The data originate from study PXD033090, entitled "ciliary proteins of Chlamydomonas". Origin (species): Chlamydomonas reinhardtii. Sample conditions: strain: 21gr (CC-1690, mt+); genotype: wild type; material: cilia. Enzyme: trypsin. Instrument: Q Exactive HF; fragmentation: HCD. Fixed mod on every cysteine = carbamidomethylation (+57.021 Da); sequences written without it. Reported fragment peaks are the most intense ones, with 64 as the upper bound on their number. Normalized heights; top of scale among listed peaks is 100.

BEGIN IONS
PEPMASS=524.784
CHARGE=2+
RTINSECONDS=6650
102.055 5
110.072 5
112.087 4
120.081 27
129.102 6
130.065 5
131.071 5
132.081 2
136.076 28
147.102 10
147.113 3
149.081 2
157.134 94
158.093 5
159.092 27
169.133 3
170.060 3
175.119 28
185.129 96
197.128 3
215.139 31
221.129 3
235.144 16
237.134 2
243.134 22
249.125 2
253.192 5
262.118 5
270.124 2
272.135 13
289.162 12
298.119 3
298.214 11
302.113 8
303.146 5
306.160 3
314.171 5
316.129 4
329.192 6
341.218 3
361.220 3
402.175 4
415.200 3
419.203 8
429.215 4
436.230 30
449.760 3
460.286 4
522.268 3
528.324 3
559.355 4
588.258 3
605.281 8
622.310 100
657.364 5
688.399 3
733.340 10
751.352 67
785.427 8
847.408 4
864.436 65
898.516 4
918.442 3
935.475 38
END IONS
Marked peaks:
m/z 175.119: y1
m/z 289.162: y2
m/z 436.230: y3
m/z 622.310: y4
m/z 751.352: y5
m/z 864.436: y6
m/z 935.475: y7
m/z 185.129: b2
m/z 298.214: b3
m/z 158.093: y1-NH3
m/z 272.135: y2-NH3
m/z 419.203: y3-NH3
m/z 605.281: y4-NH3
m/z 303.146: y4-NH3^2
m/z 733.340: y5-H2O
m/z 847.408: y6-NH3
m/z 918.442: y7-NH3
m/z 157.134: a2
m/z 215.139: internal LE-CO
m/z 243.134: internal LE
m/z 262.118: internal FN
m/z 298.119: internal EW-H2O
m/z 314.171: internal ALE
m/z 316.129: internal EW
m/z 429.215: internal LEW
m/z 102.055: imm(E)
m/z 112.087: imm(R-NH3)
m/z 120.081: imm(F)
m/z 159.092: imm(W)
Peptide: LALEWFNR
Certainty: confident
Chemical formula: C50H73N13O12
Monoisotopic mass: 1047.5502 Da
Matched intensity: 81%
Bond coverage: 7 of 7
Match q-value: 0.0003
Observed mass: 1047.553 Da
Residues whose order the peaks leave open: none